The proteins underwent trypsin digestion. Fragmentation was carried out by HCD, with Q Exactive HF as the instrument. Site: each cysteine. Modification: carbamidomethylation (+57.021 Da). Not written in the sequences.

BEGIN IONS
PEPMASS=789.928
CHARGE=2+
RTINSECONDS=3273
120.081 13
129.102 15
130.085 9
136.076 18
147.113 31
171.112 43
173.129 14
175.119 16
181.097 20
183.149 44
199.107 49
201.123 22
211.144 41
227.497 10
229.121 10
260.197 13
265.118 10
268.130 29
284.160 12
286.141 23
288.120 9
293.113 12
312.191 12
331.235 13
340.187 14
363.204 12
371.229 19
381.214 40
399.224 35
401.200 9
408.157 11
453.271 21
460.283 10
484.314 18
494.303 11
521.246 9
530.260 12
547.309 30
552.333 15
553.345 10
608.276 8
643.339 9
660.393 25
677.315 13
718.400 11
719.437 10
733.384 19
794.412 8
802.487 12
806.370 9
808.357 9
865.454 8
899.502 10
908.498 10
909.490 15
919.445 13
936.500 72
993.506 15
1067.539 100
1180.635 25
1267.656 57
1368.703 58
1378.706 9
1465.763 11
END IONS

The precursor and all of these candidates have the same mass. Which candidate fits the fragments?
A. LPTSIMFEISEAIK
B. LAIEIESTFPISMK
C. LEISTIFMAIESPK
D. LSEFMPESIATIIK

It is A, LPTSIMFEISEAIK.

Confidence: confident
Identified fragments:
120.081 → imm. F
129.102 → y1-H2O
130.085 → y1-NH3
147.113 → y1
171.112 → int PT-CO
173.129 → int SI-CO
181.097 → int PT-H2O
183.149 → a2
199.107 → int PT
201.123 → int SI
211.144 → b2
260.197 → y2
268.130 → int PTS-H2O
286.141 → int PTS
288.120 → int SEA
312.191 → b3
331.235 → y3
371.229 → a4
381.214 → b4-H2O
399.224 → b4
401.200 → int ISEA
408.157 → int MFE
460.283 → y4
494.303 → b5-H2O
521.246 → int IMFE
530.260 → int PTSIM
547.309 → y5
643.339 → b6
660.393 → y6
733.384 → y13²⁺
919.445 → b8
936.500 → y8
1067.539 → y9
1180.635 → y10
1267.656 → y11
1368.703 → y12
1465.763 → y13